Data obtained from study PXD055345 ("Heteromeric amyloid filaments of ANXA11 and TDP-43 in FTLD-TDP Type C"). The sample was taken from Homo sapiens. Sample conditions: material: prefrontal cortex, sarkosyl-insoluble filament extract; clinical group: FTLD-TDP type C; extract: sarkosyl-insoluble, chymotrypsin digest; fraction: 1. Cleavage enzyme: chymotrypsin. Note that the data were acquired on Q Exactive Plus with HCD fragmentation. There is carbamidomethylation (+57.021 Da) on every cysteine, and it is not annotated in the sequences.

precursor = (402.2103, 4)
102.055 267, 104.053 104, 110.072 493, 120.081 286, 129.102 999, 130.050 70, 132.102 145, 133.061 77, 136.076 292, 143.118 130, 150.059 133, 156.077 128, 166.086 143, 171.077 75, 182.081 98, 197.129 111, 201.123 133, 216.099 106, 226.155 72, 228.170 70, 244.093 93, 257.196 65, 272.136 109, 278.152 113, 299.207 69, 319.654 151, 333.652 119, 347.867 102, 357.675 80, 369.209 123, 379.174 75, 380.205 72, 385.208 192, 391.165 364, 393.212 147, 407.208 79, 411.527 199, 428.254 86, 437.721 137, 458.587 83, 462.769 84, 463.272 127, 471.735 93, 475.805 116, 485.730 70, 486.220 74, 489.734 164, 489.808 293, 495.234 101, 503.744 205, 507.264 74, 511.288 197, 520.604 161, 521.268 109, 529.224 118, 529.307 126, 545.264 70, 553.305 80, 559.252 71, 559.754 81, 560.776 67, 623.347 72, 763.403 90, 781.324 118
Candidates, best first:
  KVAETANEEEVKKM, very high, 99%
Modifications: none
Molecular formula: C67H116N18O25S
Matched intensity: 19%
Backbone bonds with an ion: 8 of 13
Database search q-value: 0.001
Fragment ions:
immonium E: 102.055
immonium M: 104.053
y1: 150.059
b2: 228.170
y2: 278.152
b3: 299.207
b4: 428.254
y7-H2O(2+): 437.721
y8-NH3(2+): 495.234
y8(2+): 503.744
b5-H2O: 511.288
b5: 529.307
y6: 763.403